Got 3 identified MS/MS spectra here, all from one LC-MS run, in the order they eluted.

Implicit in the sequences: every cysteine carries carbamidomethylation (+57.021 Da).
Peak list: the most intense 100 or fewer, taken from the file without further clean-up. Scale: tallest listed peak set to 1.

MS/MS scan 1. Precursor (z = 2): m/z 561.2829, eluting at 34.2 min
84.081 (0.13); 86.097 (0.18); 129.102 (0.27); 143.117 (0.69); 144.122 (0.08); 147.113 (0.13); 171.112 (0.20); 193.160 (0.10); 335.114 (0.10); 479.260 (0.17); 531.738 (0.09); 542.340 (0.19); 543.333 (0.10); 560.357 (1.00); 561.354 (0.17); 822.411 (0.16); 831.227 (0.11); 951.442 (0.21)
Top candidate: AVEGNTAFANK [very likely, 90%]
Calculated monoisotopic mass: 1120.5513 Da
Precursor mass error: -0.0 ppm
Cleavages seen: 4 of 10
Protein's organism: Bacillus atrophaeus
Neutral mass: 1120.551 Da
What each peak is:
84.081: imm(K-17)
129.102: y(1)-18
143.117: a(2)
144.122: a(2) iso1
147.113: y(1)
171.112: b(2)
479.260: y(4)
822.411: y(8)
951.442: y(9)

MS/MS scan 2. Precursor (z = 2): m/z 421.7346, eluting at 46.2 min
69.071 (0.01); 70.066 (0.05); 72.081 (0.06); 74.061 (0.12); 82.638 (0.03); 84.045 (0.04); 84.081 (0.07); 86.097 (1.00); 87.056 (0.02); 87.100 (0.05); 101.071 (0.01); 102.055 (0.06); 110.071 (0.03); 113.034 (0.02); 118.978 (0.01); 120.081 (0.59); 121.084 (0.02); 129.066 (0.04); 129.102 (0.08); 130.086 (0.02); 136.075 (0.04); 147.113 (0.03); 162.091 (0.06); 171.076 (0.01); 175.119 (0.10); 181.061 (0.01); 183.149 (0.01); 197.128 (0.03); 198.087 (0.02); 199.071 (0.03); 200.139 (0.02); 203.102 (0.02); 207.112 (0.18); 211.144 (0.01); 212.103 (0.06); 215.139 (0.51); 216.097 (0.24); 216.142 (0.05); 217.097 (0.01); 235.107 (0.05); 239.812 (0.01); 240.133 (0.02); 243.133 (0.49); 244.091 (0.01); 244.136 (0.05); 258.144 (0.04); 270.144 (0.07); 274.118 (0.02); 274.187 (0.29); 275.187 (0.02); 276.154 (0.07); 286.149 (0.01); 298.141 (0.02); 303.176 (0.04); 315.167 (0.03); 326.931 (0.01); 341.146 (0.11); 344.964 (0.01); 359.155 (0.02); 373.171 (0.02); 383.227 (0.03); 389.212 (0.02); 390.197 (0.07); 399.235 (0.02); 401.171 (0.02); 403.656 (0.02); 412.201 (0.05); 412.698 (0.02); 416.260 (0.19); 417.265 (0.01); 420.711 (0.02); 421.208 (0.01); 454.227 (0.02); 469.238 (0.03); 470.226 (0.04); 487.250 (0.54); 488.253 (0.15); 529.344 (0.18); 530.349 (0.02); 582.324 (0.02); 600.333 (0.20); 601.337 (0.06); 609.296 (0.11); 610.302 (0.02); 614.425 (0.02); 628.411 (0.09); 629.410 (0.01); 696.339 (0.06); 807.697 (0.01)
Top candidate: LEIPNEK [near certain, 99%]
Calculated monoisotopic mass: 841.4545 Da
Precursor mass error: +0.1 ppm
Cleavages seen: 5 of 6
Protein's organism: Bacillus atrophaeus
Neutral mass: 841.455 Da
What each peak is:
70.066: imm(P)
84.045: imm(E-18)
84.081: imm(K-17)
86.097: imm(L/I)
87.056: imm(N)
87.100: imm(L/I) iso1
102.055: imm(E)
129.102: y(1)-18
130.086: y(1)-17
147.113: y(1)
183.149: int IP-28
211.144: int IP
212.103: int PN
215.139: a(2)
216.142: a(2) iso1
243.133: b(2)
244.091: int NE
244.136: b(2) iso1
258.144: y(2)-18
276.154: y(2)
341.146: int PNE
373.171: y(3)-17
390.197: y(3)
454.227: int EIPN
469.238: y(4)-18
470.226: y(4)-17
487.250: y(4)
488.253: y(4) iso1
582.324: y(5)-18
600.333: y(5)
601.337: y(5) iso1
Further peaks fit a co-eluting peptide: TNVLLQR/2 at m/z 422.26, with y(1) 175.119, b(2) 216.097, y(2) 303.176, b(3) 315.167, y(3) 416.260, y(4) 529.344, y(5) 628.411

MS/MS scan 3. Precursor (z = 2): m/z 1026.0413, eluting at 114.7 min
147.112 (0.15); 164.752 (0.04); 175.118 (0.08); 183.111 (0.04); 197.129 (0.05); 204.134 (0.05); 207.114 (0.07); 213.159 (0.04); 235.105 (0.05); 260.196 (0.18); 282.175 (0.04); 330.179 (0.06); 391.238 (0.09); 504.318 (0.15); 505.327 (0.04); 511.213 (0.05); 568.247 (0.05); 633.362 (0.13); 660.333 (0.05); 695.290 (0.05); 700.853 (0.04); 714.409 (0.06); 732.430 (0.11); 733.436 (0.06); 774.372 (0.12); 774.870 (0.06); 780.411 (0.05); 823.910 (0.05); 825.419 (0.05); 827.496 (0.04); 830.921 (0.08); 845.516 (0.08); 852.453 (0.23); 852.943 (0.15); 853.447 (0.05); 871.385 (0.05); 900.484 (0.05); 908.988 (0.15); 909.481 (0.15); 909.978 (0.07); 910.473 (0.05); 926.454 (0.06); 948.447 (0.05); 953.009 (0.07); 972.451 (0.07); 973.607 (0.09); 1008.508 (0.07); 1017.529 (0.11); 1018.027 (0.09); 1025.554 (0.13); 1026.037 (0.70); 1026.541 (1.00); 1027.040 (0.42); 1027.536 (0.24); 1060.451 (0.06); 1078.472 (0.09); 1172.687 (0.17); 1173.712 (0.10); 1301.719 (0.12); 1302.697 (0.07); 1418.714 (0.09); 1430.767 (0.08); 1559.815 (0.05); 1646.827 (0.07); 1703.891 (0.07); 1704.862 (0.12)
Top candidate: FSLGSEEEAQKIVELMIK [near certain, 99%]
Calculated monoisotopic mass: 2050.0656 Da
Precursor mass error: +1.2 ppm
Cleavages seen: 13 of 17
Protein's organism: Bacillus atrophaeus
Neutral mass: 2050.068 Da
What each peak is:
147.112: y(1)
207.114: a(2)
213.159: int IV
235.105: b(2)
260.196: y(2)
330.179: b(3)-18
391.238: y(3)
504.318: y(4)
633.362: y(5)
660.333: b(12)^2
700.853: b(13)-18^2
714.409: y(6)-18
732.430: y(6)
733.436: y(6) iso1
774.372: b(14)^2
774.870: b(14)^2 iso1
780.411: y(13)^2
827.496: y(7)-18
830.921: b(15)^2
845.516: y(7)
852.453: y(15)^2
900.484: y(16)-17^2
908.988: y(16)^2
973.607: y(8)
1017.529: parent-17^2
1018.027: parent-17^2 iso1
1026.037: parent^2
1026.541: parent^2 iso1
1027.040: parent^2 iso2
1027.536: parent^2 iso3
1060.451: b(10)-18
1078.472: b(10)
1172.687: y(10)
1418.714: b(13)
1430.767: y(12)
1559.815: y(13)
1703.891: y(15)

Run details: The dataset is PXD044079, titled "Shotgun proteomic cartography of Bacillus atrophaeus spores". Source species: Bacillus atrophaeus ATCC 9372. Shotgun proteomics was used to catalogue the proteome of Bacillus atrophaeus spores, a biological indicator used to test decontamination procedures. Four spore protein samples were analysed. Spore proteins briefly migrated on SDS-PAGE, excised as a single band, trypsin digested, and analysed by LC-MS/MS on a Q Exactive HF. Recorded for this sample: strain: ATCC 9372; material: spores; extract: SDS-PAGE single band, trypsin digest. Proteins were digested with trypsin. The instrument was Q Exactive HF.